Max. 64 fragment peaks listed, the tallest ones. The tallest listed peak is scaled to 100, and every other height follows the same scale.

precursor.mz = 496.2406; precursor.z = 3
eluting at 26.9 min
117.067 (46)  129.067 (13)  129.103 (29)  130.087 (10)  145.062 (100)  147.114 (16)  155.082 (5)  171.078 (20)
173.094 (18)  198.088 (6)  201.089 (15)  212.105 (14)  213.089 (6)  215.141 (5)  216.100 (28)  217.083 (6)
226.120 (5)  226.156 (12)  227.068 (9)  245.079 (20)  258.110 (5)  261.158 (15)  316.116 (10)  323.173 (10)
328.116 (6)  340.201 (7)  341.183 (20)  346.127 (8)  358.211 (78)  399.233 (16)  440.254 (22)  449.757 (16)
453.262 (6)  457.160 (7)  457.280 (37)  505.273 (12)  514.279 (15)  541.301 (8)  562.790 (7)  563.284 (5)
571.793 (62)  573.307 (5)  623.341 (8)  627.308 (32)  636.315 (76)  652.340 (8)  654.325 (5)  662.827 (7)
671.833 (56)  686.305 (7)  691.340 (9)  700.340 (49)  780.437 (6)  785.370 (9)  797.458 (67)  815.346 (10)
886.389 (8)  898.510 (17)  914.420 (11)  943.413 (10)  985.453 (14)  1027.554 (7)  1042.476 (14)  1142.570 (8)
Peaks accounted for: b2 = 145.062, y3 = 358.211, y11++ = 636.315, y7 = 797.458, y10++ = 571.793, y12++ = 671.833, y13++ = 700.340, a2 = 117.067, y4 = 457.280, y11-H2O++ = 627.308, y1-H2O = 129.103, b3 = 216.100, y4-NH3 = 440.254, ED internal = 245.079, y3-NH3 = 341.183, AE-CO internal = 173.094, y8 = 898.510, y1 = 147.114, y7++ = 399.233, y8++ = 449.757, AE internal = 201.089, y9++ = 514.279, y2 = 261.158, PN internal = 212.105, GA internal = 129.067, y9-H2O++ = 505.273, PK internal = 226.156, y1-NH3 = 130.087, AED internal = 316.116, ED-H2O internal = 227.068, y13-H2O++ = 691.340, y10 = 1142.570, DQ(+0.98)T internal = 346.127, y10-H2O++ = 562.790, y3-H2O = 340.201, y12-H2O++ = 662.827, y9 = 1027.554, b3-H2O = 198.088, y7-NH3 = 780.437, ED-CO internal = 217.083, DQ(+0.98)T-H2O internal = 328.116, y10-NH3++ = 563.284, GAE internal = 258.110
Proposed peptide: SGAEDQ(+0.98)TPKDVPNK (prob. 0.99)
Mods: deamidation on Q6
Formula: C61H99N17O26
Theoretical neutral mass: 1485.6947 Da
Error: +3.5 ppm
Bonds covered: 11 of 13

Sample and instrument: Source species: Homo sapiens. The enzyme used for digestion was trypsin. Acquired with HCD fragmentation.